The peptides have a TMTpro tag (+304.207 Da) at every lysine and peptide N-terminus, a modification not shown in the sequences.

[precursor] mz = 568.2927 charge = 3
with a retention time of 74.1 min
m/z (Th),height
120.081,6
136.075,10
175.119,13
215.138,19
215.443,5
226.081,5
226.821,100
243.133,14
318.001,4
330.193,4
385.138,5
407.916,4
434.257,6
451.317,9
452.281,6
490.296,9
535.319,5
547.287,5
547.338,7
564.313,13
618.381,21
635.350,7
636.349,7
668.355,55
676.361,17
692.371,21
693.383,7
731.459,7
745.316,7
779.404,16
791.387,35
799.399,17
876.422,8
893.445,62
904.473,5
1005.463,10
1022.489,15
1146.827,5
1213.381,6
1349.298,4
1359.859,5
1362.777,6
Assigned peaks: F immonium at 120.08, y1 at 175.12, b1 at 452.28, y4 at 490.30, b2-H2O at 535.32, b3 at 668.36, y6 at 676.36, y7 at 791.39, b4 at 799.40, y8 at 904.47
Plausible peptides:
* FTDMIDGQ[Deamidated]TITR (98%)
Modifications: deamidation on Q8; Molecular formula: C67[13C]7H120N16[15N]2O25S; Theoretical neutral mass: 1701.8568 Da; Mass error: -0.3 ppm; Intensity explained: 28%; Measured neutral mass: 1701.856 Da; Order taken from the database: T2-D3, G7-Q8, T9-T11

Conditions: Peptides were produced with trypsin as the protease. What were the spectra measured on? Orbitrap Fusion Lumos.